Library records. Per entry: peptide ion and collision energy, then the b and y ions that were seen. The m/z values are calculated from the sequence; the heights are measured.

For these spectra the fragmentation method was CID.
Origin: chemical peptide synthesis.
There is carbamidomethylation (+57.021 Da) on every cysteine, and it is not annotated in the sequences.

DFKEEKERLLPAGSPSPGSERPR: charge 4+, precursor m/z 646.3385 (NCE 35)
#1 186.443/0.003 y4+++
#2 196.102/0.002 b3++
#3 214.640/0.050 y3++
#4 259.797/0.002 b6+++
#5 263.103/0.026 b2
#6 266.812/0.010 y7+++
#7 272.172/0.105 y2
#8 279.161/0.004 y4++
#9 295.823/0.011 y8+++
#10 322.677/0.021 y5++
#11 325.145/0.007 b5++
#12 328.174/0.022 y9+++
#13 351.188/0.028 y6++
#14 357.184/0.012 y10+++
#15 376.191/0.013 y11+++
#16 389.193/0.012 b6++
#17 391.198/0.133 b3
#18 392.540/0.027 b9+++
#19 399.714/0.304 y7++
#20 399.871/0.304 y12+++
#21 428.273/0.117 y3
#22 430.235/0.019 b10+++
#23 432.221/0.618 y13+++
#24 443.230/0.053 y8++
#25 469.916/0.027 y14+++
#26 486.265/0.031 b12+++
#27 491.757/0.372 y9++
#28 505.272/0.070 b13+++
#29 507.611/0.021 y15+++
#30 520.240/0.153 b4
#31 531.764/0.059 b8++
#32 534.282/0.041 b14+++
#33 535.273/0.153 y10++
#34 557.315/0.053 y4
#35 559.645/0.211 y16+++
#36 563.784/0.439 y11++
#37 566.633/0.033 b15+++
#38 588.306/0.364 b9++
#39 595.644/0.071 b16+++
#40 599.302/0.495 y12++
#41 602.659/0.366 y17+++
#42 644.347/0.002 y5
#43 645.357/0.003 y18+++
#44 649.283/0.019 b5
#45 676.013/0.034 b19+++
#46 693.375/0.088 b11++
#47 701.369/0.057 y6
#48 704.371/0.213 y14++
#49 728.893/0.119 b12++
#50 731.385/1.000 y20+++
#51 757.404/0.078 b13++
#52 760.913/0.169 y15++
#53 777.378/0.051 b6
#54 798.422/0.188 y7
#55 800.920/0.207 b14++
#56 803.412/0.031 b22+++
#57 823.107/0.011 y22+++
#58 849.446/0.039 b15++
#59 885.454/0.067 y8
#60 892.963/0.109 b16++
#61 903.484/0.046 y17++
#62 906.420/0.027 b7
#63 941.489/0.018 b17++
#64 967.532/0.012 y18++
#65 982.506/0.095 y9
#66 1013.516/0.012 b19++
#67 1032.053/0.019 y19++
#68 1062.521/0.012 b8
#69 1069.538/0.017 y10
#70 1078.037/0.016 b20++
#71 1096.575/0.003 y20++
#72 1126.560/0.012 y11
#73 1160.622/0.009 y21++
#74 1175.605/0.022 b9
#75 1197.597/0.009 y12
#76 1288.690/0.117 b10
#77 1294.650/0.002 y13
#78 1456.779/0.001 b12
#79 1513.801/0.001 b13

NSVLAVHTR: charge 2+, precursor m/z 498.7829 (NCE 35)
#1 175.119/0.051 y1
#2 202.082/0.090 b2
#3 276.167/0.119 y2
#4 292.169/0.015 y5++
#5 301.151/0.465 b3
#6 348.711/0.066 y6++
#7 361.203/0.007 b7++
#8 398.245/0.253 y7++
#9 413.226/0.319 y3
#10 414.235/0.158 b4
#11 441.761/0.132 y8++
#12 485.272/0.078 b5
#13 512.294/0.337 y4
#14 583.331/0.685 y5
#15 584.340/0.161 b6
#16 696.415/1.000 y6
#17 721.399/0.086 b7
#18 795.484/0.187 y7
#19 822.447/0.031 b8
#20 882.516/0.009 y8

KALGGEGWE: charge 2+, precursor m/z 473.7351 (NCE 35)
#1 148.060/0.199 y1
#2 200.139/0.030 b2
#3 214.137/0.001 b5++
#4 307.169/0.001 b7++
#5 313.223/0.198 b3
#6 334.140/0.069 y2
#7 370.245/0.051 b4
#8 391.161/0.117 y3
#9 400.208/0.321 b8++
#10 427.266/0.052 b5
#11 520.204/0.034 y4
#12 556.309/0.198 b6
#13 577.225/0.043 y5
#14 613.330/0.142 b7
#15 634.247/0.288 y6
#16 747.331/0.081 y7
#17 799.410/1.000 b8
#18 818.368/0.006 y8

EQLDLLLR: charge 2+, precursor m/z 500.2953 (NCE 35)
#1 175.119/0.110 y1
#2 257.689/0.006 y4++
#3 258.108/0.048 b2
#4 288.203/1.000 y2
#5 315.203/0.002 y5++
#6 371.193/0.021 b3
#7 371.745/0.069 y6++
#8 401.287/0.873 y3
#9 435.774/0.013 y7++
#10 486.219/0.015 b4
#11 514.371/0.314 y4
#12 599.304/0.010 b5
#13 629.398/0.416 y5
#14 712.388/0.018 b6
#15 742.482/0.305 y6
#16 825.472/0.019 b7
#17 870.541/0.021 y7

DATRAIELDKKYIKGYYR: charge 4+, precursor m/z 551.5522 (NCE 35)
#1 175.119/0.035 y1
#2 187.071/0.028 b2
#3 222.614/0.008 b4++
#4 229.459/0.016 y5+++
#5 251.126/0.008 y3++
#6 258.132/0.024 b5++
#7 267.154/0.003 y6+++
#8 279.637/0.009 y4++
#9 288.119/0.009 b3
#10 314.674/0.015 b6++
#11 321.508/0.030 y7+++
#12 338.182/0.062 y2
#13 343.685/0.116 y5++
#14 364.206/0.020 y8+++
#15 379.196/0.022 b7++
#16 400.227/0.035 y6++
#17 414.566/0.037 b11+++
#18 435.738/0.021 b8++
#19 444.220/0.052 b4
#20 468.921/0.055 b12+++
#21 481.758/0.165 y7++
#22 493.251/0.022 b9++
#23 501.246/0.157 y3
#24 506.616/0.029 b13+++
#25 515.257/0.196 b5
#26 525.956/0.080 y12+++
#27 545.806/0.003 y8++
#28 557.299/0.034 b10++
#29 558.267/1.000 y4
#30 563.651/0.041 y13+++
#31 568.321/0.056 b15+++
#32 587.330/0.037 y14+++
#33 609.853/0.247 y9++
#34 621.346/0.068 b11++
#35 628.341/0.221 b6
#36 639.363/0.089 y15+++
#37 667.367/0.386 y10++
#38 673.046/0.557 y16+++
#39 677.030/0.157 b17+++
#40 686.362/0.243 y5
#41 696.725/0.055 y17+++
#42 702.878/0.178 b12++
#43 723.909/0.455 y11++
#44 757.384/0.526 b7
#45 759.420/0.462 b13++
#46 788.430/0.315 y12++
#47 799.446/0.125 y6
#48 823.467/0.033 b14++
#49 844.972/0.015 y13++
#50 851.978/0.007 b15++
#51 870.468/0.098 b8
#52 880.491/0.016 y14++
#53 933.510/0.005 b16++
#54 958.541/0.002 y15++
#55 962.509/0.115 y7
#56 985.495/0.276 b9
#57 1044.584/0.001 y17++
#58 1090.604/0.027 y8
#59 1113.590/0.030 b10
#60 1241.685/0.004 b11

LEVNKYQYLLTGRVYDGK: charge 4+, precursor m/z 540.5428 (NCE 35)
#1 160.084/0.001 y3++
#2 204.134/0.110 y2
#3 241.616/0.004 y4++
#4 243.134/0.263 b2
#5 246.470/0.003 y6+++
#6 265.477/0.002 y7+++
#7 291.150/0.001 y5++
#8 299.159/0.003 y8+++
#9 319.161/0.004 y3
#10 336.854/0.003 y9+++
#11 342.202/0.042 b3
#12 369.201/0.010 y6++
#13 374.549/0.011 y10+++
#14 397.711/0.011 y7++
#15 428.903/0.022 y11+++
#16 438.235/0.028 b7++
#17 448.235/0.048 y8++
#18 471.589/0.019 y12+++
#19 482.225/0.020 y4
#20 504.777/0.053 y9++
#21 519.766/0.016 b8++
#22 526.959/0.131 b13+++
#23 559.982/0.016 b14+++
#24 568.642/0.080 y14+++
#25 576.308/0.060 b9++
#26 581.293/0.014 y5
#27 584.340/0.032 b5
#28 614.337/0.019 b15+++
#29 642.851/0.143 y11++
#30 652.679/0.036 b16+++
#31 671.686/0.016 b17+++
#32 683.374/1.000 b11++
#33 706.880/0.061 y12++
#34 737.394/0.009 y6
#35 747.404/0.023 b6
#36 788.412/0.122 y13++
#37 789.936/0.038 b13++
#38 794.416/0.008 y7
#39 839.470/0.033 b14++
#40 852.459/0.048 y14++
#41 875.462/0.020 b7
#42 895.463/0.015 y8
#43 909.481/0.011 y15++
#44 978.515/0.001 b16++
#45 1008.547/0.003 y9
#46 1023.536/0.004 y17++
#47 1038.526/0.017 b8
#48 1121.631/0.001 y10
#49 1151.609/0.008 b9
#50 1264.694/0.001 b10
#51 1284.695/0.001 y11

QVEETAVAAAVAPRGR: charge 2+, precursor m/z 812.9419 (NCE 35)
#1 232.140/0.281 y2
#2 357.177/0.042 b3
#3 388.242/0.095 y3
#4 399.241/0.173 y8++
#5 434.759/0.105 y9++
#6 484.293/0.113 y10++
#7 485.294/0.241 y4
#8 486.219/0.263 b4
#9 519.812/0.051 y11++
#10 556.331/0.440 y5
#11 570.336/0.743 y12++
#12 587.267/0.175 b5
#13 634.857/1.000 y13++
#14 655.400/0.305 y6
#15 658.304/0.222 b6
#16 697.375/0.284 b14++
#17 726.437/0.615 y7
#18 757.373/0.575 b7
#19 797.474/0.859 y8
#20 828.410/0.193 b8
#21 868.511/0.583 y9
#22 899.447/0.116 b9
#23 967.580/0.253 y10
#24 970.484/0.223 b10
#25 1038.617/0.196 y11
#26 1069.552/0.159 b11
#27 1139.664/0.212 y12
#28 1140.589/0.104 b12
#29 1268.707/0.061 y13
#30 1393.743/0.066 b14
#31 1397.750/0.073 y14
#32 1450.765/0.156 b15
#33 1496.818/0.056 y15

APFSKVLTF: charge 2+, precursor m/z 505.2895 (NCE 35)
#1 166.086/0.113 y1
#2 169.097/0.077 b2
#3 267.134/0.188 y2
#4 304.194/0.001 y5++
#5 316.166/0.062 b3
#6 372.226/0.001 b7++
#7 380.218/0.023 y3
#8 403.198/0.035 b4
#9 421.245/0.231 y7++
#10 422.750/0.102 b8++
#11 469.771/1.000 y8++
#12 479.286/0.018 y4
#13 531.293/0.036 b5
#14 607.381/0.075 y5
#15 630.361/0.052 b6
#16 694.413/0.231 y6
#17 743.445/0.224 b7
#18 841.482/0.377 y7
#19 844.493/0.181 b8
#20 938.535/0.012 y8